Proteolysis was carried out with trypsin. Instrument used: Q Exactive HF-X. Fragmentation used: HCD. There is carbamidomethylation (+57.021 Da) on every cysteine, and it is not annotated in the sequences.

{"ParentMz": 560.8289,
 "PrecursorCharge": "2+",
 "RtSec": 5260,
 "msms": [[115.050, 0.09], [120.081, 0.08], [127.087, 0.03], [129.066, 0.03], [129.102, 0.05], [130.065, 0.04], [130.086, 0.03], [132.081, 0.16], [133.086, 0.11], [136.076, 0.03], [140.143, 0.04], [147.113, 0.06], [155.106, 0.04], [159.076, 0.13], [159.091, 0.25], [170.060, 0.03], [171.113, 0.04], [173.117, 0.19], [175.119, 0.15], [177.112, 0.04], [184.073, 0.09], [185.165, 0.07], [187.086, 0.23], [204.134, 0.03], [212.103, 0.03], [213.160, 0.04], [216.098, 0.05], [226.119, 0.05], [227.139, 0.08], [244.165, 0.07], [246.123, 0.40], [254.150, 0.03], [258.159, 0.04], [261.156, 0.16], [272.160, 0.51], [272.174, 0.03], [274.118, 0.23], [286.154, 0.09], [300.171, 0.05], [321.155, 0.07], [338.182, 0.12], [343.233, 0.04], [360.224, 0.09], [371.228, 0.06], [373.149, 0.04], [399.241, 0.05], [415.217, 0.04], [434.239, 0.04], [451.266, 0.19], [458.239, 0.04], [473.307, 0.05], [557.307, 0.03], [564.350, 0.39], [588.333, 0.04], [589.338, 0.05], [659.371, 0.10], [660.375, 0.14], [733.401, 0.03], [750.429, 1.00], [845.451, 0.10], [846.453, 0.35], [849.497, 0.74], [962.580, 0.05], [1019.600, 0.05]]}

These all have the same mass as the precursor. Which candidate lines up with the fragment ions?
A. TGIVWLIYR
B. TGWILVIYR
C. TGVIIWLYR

TGIVWLIYR, candidate A.

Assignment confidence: very high
Peaks accounted for:
136.076: Imm-Y
159.076: b2
159.091: Imm-W
171.113: internal GI
175.119: y1
185.165: internal IV-CO
213.160: internal IV
244.165: a3
254.150: b3-H2O
258.159: internal VW-CO
272.160: b3
272.174: internal WL-CO
286.154: internal VW
300.171: internal WL
321.155: y2-NH3
338.182: y2
343.233: a4
371.228: b4
399.241: internal IVW
434.239: y3-NH3
451.266: y3
557.307: b5
564.350: y4
733.401: y5-NH3
750.429: y5
849.497: y6
962.580: y7
1019.600: y8
Likely co-fragmented peptide: SWWADLVGGK [z=2] - y1 147.113, y2 204.134, y3 261.156, b2 274.118, y4 360.224, y5 473.307, y6 588.333, y7 659.371, y8 845.451